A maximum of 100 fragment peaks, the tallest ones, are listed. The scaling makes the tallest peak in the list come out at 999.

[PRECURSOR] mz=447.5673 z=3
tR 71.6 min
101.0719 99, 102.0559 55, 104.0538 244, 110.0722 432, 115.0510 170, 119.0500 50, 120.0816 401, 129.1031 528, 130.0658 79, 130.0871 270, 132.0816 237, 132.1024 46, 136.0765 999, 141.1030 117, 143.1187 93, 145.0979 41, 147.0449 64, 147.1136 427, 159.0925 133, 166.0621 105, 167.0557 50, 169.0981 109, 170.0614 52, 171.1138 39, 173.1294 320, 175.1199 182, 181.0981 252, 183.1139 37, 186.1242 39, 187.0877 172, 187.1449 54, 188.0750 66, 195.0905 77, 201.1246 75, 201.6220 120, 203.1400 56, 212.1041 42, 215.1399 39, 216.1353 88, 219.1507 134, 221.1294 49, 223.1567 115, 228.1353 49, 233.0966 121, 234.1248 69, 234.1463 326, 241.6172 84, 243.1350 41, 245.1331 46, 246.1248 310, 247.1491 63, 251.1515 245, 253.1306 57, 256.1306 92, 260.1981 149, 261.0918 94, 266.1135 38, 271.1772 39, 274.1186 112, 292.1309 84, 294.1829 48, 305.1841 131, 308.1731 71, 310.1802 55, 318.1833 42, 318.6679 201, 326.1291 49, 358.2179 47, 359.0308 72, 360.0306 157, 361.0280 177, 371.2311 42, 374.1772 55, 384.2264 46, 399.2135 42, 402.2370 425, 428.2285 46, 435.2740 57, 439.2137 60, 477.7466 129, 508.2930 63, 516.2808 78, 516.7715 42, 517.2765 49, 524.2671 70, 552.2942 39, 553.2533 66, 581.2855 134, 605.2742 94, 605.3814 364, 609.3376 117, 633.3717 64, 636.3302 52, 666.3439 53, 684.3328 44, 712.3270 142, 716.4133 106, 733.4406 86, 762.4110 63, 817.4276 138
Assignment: SWLHGMINPASK
Match probability: 99%
Modifications: none
Formula: C60H93N17O16S
Error: +7.0 ppm
Share of listed intensity explained: 37%
Bonds covered: 10 of 11
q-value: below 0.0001
Annotation: 104.0538 -> imm M, 110.0722 -> imm H, 129.1031 -> y1-H2O, 130.0871 -> y1-NH3, 147.1136 -> y1, 159.0925 -> imm W, 201.6220 -> y4²⁺, 216.1353 -> y2-H2O, 234.1463 -> y2, 246.1248 -> a2, 256.1306 -> internal PAS, 274.1186 -> b2, 305.1841 -> y3, 308.1731 -> internal LHG, 326.1291 -> internal HGM, 384.2264 -> y4-H2O, 402.2370 -> y4, 439.2137 -> internal LHGM, 477.7466 -> y9²⁺, 516.2808 -> y5, 524.2671 -> b4, 581.2855 -> b5, 684.3328 -> a6, 712.3270 -> b6, 817.4276 -> y8

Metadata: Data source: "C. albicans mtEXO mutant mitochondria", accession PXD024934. The specimen is from Candida albicans. Proteolysis was carried out with trypsin. The instrument was LTQ Orbitrap Elite, and the fragmentation method was HCD.